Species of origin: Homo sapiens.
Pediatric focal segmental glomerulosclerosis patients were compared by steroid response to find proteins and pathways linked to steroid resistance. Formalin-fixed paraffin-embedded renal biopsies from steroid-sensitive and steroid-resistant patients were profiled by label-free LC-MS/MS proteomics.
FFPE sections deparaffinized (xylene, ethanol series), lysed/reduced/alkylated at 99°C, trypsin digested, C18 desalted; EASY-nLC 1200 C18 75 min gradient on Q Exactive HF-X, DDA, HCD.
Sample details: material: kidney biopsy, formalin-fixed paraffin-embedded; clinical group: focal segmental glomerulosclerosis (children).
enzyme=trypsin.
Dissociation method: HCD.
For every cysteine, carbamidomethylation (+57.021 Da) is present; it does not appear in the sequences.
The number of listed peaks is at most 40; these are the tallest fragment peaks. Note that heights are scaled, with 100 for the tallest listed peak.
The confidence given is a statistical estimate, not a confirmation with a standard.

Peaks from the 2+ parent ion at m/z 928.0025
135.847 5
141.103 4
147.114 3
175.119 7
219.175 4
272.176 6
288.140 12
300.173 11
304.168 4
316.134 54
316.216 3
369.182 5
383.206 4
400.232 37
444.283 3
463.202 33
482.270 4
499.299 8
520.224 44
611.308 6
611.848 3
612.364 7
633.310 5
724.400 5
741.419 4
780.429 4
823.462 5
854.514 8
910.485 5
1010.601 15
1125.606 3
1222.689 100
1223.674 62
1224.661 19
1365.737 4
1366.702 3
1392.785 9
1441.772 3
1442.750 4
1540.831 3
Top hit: [Formyl]-GMVFGIPDGVLELVPQR
Certainty: probable
Modified residues: formylation on the N-terminus
Elemental formula: C84H135N21O24S
Backbone bonds with an ion: 10 of 16
Taxon: Homo sapiens
Residues whose order the peaks leave open: G1-V3, P7-D8, G9-V10, E12-L13, P15-Q16
Assignments: {"175.119": "y1", "288.140": "a3", "304.168": "internal VFG", "316.134": "b3", "383.206": "y3-NH3", "400.232": "y3", "463.202": "b4", "482.270": "y4-NH3", "499.299": "y4", "520.224": "b5", "611.308": "internal PDGVLE", "611.848": "y11++", "633.310": "b6", "724.400": "y6-NH3", "741.419": "y6", "854.514": "y7", "1010.601": "y9", "1222.689": "y11", "1392.785": "y13"}